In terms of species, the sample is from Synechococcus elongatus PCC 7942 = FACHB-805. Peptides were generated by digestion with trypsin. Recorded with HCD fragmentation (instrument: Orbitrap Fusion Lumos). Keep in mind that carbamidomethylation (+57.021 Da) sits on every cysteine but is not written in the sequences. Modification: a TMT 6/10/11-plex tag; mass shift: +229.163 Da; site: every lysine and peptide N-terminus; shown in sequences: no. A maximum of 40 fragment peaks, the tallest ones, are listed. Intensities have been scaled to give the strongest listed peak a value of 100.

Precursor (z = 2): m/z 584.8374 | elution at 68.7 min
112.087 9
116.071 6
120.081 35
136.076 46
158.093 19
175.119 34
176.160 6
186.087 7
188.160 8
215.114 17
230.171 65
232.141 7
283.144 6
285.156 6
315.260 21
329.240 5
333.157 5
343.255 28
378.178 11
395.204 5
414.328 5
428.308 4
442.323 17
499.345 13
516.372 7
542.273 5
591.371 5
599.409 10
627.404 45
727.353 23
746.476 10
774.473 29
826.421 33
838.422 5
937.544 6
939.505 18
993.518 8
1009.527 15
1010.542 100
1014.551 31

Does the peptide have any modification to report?
None to report.

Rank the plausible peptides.
LVGQFYGR, secure, 99%

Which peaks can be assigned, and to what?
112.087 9 immonium R-NH3
116.071 6 ?
120.081 35 immonium F
136.076 46 immonium Y
158.093 19 y1-NH3+
175.119 34 y1+
176.160 6 ?
186.087 7 GQ internal
188.160 8 ?
215.114 17 y2-NH3+
230.171 65 cleaved tag
232.141 7 y2+
283.144 6 ?
285.156 6 VGQ internal
315.260 21 a1+
329.240 5 ?
333.157 5 GQF internal
343.255 28 b1+
378.178 11 y3-NH3+
395.204 5 y3+
414.328 5 a2+
428.308 4 ?
442.323 17 b2+
499.345 13 b3+
516.372 7 ?
542.273 5 y4+
591.371 5 ?
599.409 10 a4+
627.404 45 b4+
727.353 23 y6+
746.476 10 a5+
774.473 29 b5+
826.421 33 y7+
838.422 5 ?
937.544 6 b6+
939.505 18 ?
993.518 8 ?
1009.527 15 ?
1010.542 100 ?
1014.551 31 ?

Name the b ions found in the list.
b1, b2, b3, b4, b5 and b6.